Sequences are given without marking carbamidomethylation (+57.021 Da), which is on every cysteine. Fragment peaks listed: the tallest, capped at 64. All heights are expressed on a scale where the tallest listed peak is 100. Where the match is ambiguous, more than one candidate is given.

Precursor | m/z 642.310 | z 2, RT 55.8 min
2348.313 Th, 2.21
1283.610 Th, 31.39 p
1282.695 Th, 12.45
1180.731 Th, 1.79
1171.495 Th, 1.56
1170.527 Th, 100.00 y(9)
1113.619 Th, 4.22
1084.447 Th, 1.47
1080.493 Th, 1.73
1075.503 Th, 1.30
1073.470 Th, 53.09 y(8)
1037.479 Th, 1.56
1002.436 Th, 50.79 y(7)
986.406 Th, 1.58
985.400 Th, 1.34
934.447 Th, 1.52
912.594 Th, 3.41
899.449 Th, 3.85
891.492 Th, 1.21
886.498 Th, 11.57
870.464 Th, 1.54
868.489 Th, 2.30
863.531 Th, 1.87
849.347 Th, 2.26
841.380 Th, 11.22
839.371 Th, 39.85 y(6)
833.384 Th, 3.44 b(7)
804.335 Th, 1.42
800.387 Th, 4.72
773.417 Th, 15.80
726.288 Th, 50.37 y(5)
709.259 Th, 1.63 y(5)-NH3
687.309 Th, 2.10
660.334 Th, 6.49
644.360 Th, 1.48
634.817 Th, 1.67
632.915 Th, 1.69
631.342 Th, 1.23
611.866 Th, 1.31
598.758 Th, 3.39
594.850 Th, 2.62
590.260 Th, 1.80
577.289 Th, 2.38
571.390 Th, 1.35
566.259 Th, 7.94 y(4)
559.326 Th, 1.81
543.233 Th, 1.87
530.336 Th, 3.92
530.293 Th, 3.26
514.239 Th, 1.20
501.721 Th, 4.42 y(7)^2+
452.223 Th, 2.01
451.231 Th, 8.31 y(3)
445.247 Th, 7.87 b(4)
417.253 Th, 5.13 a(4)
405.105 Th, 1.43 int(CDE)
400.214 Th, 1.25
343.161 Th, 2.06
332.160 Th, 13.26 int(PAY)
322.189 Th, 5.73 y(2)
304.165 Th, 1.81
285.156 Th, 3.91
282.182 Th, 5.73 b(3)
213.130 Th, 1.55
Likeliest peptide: LPAYICDEFR
Reliability: secure
Modified residues: only the fixed ones
Formula: C58H86N14O17S
Share of listed intensity explained: 73%
Bond coverage: 8 of 9

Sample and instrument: The sample is from Adineta vaga. Digest: trypsin. The instrument was timsTOF Pro.